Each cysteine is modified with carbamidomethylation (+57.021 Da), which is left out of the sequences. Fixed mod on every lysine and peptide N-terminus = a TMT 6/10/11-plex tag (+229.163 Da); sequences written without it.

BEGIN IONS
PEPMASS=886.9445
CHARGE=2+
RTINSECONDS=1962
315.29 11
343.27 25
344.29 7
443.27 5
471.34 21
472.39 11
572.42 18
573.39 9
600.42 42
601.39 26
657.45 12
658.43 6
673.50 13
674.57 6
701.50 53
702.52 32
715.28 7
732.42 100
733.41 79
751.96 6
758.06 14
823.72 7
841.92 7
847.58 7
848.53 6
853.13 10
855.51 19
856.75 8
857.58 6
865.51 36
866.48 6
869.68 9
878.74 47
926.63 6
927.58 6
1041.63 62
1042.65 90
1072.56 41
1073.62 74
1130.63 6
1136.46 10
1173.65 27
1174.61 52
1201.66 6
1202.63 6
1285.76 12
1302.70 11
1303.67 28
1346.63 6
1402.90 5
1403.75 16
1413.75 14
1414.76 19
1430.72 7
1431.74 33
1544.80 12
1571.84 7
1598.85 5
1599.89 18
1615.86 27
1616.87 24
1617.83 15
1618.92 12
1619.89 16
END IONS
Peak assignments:
mz,ion
732.42,y7
847.58,y8 +D
1072.56,y10 +PQ
1173.65,y11 +T
1302.70,y12 +E
1430.72,y13 +Q
343.27,b1 +L
471.34,b2 +Q
600.42,b3 +E
701.50,b4 +T
926.63,b6 +PQ
1041.63,b7 +D
1201.66,b8 +C
1402.90,b11 +SGG
1598.85,b13 +PV
1413.75,y13-NH3
315.29,a1
443.27,a2
673.50,a4
572.42,y6 or a3
702.52,b4 M+1
Potential peptides:
- LQETPQDCSGGPVR [99%]
Mods: only the fixed ones; Precursor error: +1.0 ppm; Matched intensity: 38%; Cleavages seen: 9 of 13; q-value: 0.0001; Protein match: Histone-lysine N-methyltransferase 2D (KMT2D, O14686); Location: 51-64; Residues the ladder does not order: P5-Q6, S9-G11, P12-V13

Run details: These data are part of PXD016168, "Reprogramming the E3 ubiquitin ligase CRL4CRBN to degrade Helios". Sample origin: Homo sapiens. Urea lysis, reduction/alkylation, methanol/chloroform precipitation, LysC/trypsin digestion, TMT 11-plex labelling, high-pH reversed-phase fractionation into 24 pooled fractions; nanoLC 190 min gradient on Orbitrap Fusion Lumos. Sample conditions: run type: fraction series; strain: Jurkat; material: cells; health: T-cell acute lymphoblastic leukemia cell line; time: 4 hours; tmt channels: vehicle (DMSO) x3, ALV1 1 µM, ALV2 1 µM; fraction: 12. Cleavage enzyme: trypsin. The measurements used Orbitrap Fusion Lumos as the mass spectrometer and CID for fragmentation. Fragments were measured at unit resolution, so match them within 0.5 m/z.